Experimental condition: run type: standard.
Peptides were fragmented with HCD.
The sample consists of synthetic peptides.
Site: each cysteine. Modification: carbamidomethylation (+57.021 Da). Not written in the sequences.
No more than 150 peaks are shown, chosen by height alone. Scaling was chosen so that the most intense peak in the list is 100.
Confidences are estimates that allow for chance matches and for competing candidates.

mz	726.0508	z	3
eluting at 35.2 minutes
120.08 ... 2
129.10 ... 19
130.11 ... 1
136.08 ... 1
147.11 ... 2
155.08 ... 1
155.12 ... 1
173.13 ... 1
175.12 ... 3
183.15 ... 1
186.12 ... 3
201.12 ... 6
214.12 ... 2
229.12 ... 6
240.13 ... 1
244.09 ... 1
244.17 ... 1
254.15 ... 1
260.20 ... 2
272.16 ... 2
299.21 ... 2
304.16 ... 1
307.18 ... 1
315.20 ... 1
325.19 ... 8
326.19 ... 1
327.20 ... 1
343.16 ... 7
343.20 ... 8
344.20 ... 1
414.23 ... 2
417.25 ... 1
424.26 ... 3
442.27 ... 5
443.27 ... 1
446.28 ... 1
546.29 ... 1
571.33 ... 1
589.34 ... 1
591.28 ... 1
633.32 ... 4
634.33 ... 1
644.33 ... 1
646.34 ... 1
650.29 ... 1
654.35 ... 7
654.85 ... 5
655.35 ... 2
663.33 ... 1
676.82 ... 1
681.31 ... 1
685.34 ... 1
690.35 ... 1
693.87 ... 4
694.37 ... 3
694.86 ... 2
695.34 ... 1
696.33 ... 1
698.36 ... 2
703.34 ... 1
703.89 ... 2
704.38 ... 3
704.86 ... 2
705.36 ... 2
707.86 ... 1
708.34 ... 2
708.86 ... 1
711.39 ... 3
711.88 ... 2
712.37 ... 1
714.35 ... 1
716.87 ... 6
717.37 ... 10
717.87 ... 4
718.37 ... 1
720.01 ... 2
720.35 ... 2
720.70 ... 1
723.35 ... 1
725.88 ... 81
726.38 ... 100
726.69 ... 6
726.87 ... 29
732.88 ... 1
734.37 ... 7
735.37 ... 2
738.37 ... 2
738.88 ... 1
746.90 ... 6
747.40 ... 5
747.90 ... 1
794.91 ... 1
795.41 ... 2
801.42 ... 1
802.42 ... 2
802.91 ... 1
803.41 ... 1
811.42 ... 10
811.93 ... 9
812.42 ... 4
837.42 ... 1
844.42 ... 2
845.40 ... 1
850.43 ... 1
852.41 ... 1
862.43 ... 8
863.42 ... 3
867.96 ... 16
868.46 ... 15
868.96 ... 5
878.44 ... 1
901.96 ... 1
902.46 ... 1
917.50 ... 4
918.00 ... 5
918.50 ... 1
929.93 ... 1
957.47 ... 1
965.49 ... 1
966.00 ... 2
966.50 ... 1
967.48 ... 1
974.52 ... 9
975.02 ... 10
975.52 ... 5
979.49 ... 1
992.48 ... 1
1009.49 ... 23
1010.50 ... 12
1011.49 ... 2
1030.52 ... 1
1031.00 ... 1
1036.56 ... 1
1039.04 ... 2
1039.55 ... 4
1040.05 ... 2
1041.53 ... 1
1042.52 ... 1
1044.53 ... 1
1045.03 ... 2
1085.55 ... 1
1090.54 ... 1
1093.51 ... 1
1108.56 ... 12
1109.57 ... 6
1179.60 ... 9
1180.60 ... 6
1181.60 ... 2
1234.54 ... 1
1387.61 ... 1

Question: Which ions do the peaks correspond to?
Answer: 147.11 [y1]; 260.20 [y2]; 711.39 [y11(2+)]; 746.90 [y12(2+)]; 811.42 [y13(2+)]; 867.96 [y14(2+)]; 917.50 [y15(2+)]; 974.52 [y16(2+)]; 1039.04 [y17(2+)]; 229.12 [b2]; 343.16 [b3]; 129.10 [y1-18]; 802.42 [y13-18(2+)]; 966.00 [y16-17(2+)]; 1030.52 [y17-17(2+)]; 738.37 [b7-17]; 201.12 [a2]; 325.19 [int PNL]; 327.20 [int NVL]; 136.08 [immonium Y]; 130.11 [y1-18 iso1]; 326.19 [int PNL iso1]; 747.40 [y12(2+) iso1]; 747.90 [y12(2+) iso2]; 802.91 [y13-18(2+) iso1]; 803.41 [y13-18(2+) iso2]; 811.93 [y13(2+) iso1]; 812.42 [y13(2+) iso2]; 868.46 [y14(2+) iso1]; 868.96 [y14(2+) iso2]; 918.00 [y15(2+) iso1]; 918.50 [y15(2+) iso2]; 966.50 [y16-17(2+) iso1]; 975.02 [y16(2+) iso1]; 975.52 [y16(2+) iso2]; 1039.55 [y17(2+) iso1]; 1040.05 [y17(2+) iso2]

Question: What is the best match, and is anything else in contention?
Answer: VENVLEATCRPNLYEKLK - firm, 99%

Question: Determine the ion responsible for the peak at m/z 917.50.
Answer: m/z: 917.50 | Ion: y15(2+) | Description: the last 15 residues (VLEATCRPNLYEKLK), charge 2+

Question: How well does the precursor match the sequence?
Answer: The computed m/z is 726.0525; the error is therefore -2.4 ppm.

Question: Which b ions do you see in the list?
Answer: b2 and b3.